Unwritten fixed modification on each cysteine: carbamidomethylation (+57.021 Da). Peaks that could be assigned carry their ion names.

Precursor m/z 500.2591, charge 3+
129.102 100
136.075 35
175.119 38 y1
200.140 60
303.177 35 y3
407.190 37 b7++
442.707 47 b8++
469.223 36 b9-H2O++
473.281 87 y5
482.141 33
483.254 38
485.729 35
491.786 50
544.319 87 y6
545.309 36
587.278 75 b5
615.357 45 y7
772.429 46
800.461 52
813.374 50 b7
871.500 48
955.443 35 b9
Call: LRDSDPEAAAGLAGR (99%)
Elemental formula: C61H103N21O23 | Theoretical neutral mass: 1497.7536 Da | Precursor mass error: +1.3 ppm | Intensity explained: 52% | Cleavages seen: 7 of 14 | Neutral mass: 1497.755 Da

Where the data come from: Sample details: material: biological traces on historical clothing; extract: SDS-PAGE single band, trypsin digest. The peptides result from digestion with trypsin. The peptides were measured on Orbitrap Astral.